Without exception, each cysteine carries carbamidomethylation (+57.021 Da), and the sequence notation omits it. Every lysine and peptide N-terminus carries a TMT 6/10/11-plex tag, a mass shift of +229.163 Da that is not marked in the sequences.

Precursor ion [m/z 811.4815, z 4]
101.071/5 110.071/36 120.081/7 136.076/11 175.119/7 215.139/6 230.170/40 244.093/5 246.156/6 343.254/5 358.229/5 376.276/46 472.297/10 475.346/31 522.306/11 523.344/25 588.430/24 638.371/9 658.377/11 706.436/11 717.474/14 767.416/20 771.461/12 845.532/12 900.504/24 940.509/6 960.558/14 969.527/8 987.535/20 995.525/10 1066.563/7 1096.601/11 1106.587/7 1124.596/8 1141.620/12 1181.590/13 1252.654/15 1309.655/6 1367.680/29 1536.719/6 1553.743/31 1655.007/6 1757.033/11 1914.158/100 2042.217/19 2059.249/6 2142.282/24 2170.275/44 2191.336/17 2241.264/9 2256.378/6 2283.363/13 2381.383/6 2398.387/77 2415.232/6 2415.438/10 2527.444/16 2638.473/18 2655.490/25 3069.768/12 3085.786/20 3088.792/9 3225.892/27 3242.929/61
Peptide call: QLEEEKKLLDQQLDQELVK 99%
Modifications: only the fixed ones; Theoretical neutral mass: 3241.8945 Da; Share of listed intensity explained: 50%; Bond coverage: 10 of 18; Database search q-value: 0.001; Protein's organism: Homo sapiens
Fragment ions:
- 376.276: y1
- 475.346: y2
- 588.430: y3
- 717.474: y4
- 845.532: y5
- 960.558: y6
- 358.229: b1
- 1914.158: b10
- 2042.217: b11
- 2170.275: b12
- 2283.363: b13
- 2398.387: b14
- 2655.490: b16
- 2638.473: b16-NH3
- 2142.282: a12
- 3242.929: precursor
- 101.071: immonium Q
- 230.170: whole tag

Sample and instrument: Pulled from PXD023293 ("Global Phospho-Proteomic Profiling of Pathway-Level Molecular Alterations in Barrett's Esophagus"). Sample organism: Homo sapiens. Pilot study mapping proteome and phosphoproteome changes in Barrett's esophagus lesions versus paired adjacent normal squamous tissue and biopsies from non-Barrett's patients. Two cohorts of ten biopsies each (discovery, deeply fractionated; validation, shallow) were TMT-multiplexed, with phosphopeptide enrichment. Conditions of this sample: material: esophageal biopsy; multiplexed: Barrett's esophagus, paired adjacent normal and non-Barrett's control biopsies. Enzyme used for proteolysis: trypsin. What were the spectra measured on? Q Exactive HF-X. Multiply charged fragments may be listed at their singly charged m/z, since the data were charge-deconvoluted.